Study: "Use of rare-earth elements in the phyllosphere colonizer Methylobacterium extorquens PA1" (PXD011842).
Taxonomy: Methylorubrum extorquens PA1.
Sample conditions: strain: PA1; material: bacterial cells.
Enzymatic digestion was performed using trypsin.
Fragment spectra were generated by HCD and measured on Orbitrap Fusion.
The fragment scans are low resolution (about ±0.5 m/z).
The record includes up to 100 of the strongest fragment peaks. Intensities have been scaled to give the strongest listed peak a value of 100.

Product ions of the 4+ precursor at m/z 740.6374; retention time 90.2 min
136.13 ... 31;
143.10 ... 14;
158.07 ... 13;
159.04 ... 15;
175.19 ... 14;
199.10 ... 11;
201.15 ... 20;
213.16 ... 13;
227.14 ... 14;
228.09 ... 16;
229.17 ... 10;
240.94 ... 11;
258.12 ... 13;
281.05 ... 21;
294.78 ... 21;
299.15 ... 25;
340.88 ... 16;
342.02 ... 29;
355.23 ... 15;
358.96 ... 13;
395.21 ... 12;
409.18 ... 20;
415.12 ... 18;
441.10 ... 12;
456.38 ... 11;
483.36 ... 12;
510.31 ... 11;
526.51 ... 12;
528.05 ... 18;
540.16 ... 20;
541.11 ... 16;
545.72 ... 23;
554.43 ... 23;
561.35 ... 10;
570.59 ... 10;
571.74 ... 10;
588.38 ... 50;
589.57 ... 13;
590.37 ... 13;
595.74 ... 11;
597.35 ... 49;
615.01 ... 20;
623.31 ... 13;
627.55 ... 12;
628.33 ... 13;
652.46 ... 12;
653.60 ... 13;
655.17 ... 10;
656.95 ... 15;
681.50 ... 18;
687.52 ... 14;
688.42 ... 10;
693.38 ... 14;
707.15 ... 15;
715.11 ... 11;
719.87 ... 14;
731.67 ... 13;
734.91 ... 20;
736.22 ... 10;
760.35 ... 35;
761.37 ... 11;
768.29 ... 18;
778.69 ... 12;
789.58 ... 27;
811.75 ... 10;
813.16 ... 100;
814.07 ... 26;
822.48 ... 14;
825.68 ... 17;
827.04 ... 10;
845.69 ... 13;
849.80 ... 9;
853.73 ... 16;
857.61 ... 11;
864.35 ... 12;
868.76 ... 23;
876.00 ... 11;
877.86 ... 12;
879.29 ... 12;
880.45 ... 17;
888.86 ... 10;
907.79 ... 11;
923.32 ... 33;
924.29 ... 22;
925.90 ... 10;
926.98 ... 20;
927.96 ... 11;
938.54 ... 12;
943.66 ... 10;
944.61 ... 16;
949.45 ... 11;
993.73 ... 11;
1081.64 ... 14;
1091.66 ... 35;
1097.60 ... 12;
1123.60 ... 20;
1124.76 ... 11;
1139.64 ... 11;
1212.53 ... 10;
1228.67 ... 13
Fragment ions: 813.16 -> y15++, 588.38 -> y5, 1091.66 -> y10, 554.43 -> b10++, 926.98 -> y17++, 880.45 -> b8, 944.61 -> y9, 340.88 -> b6++, 159.04 -> Imm-W, 707.15 -> y13++, 687.52 -> y6, 175.19 -> y1, 1228.67 -> y11, 623.31 -> b5, 589.57 -> y5 isotope, 258.12 -> a2, 857.61 -> y8 or b16-H2O++
Likeliest peptide: WVSLHGISLNVEPDLAHFSGIVPC(+57.02)GVR
Conf.: 99%
Not ruled out: none in contention
Mods: carbamidomethylation on C24; Molecular formula: C134H207N37O37S; Share of listed intensity explained: 24%; Cleavages seen: 12 of 26; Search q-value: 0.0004; Protein match: Octanoyltransferase (lipB, A0A1S1P0W8); Protein positions: 179-205; Species: Methylorubrum extorquens; Neutral mass: 2958.520 Da